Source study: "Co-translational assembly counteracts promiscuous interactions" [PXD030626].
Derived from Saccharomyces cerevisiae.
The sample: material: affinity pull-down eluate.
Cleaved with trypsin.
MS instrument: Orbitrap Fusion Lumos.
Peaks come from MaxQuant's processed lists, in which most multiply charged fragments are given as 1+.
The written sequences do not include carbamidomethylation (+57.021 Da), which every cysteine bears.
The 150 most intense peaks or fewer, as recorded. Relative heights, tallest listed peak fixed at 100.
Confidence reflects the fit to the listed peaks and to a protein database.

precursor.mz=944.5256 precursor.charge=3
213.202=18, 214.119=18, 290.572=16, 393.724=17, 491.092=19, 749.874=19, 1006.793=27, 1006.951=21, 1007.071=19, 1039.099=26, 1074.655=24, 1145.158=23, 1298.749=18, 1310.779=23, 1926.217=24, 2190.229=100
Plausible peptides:
1) VNVTEVNGDNVLGPIHVITTVVSSLVR (tentative)
Annotated peaks: 214.119 [b2], 1074.655 [y10], 1145.158 [y22^2], 1310.779 [y12], 2190.229 [y21]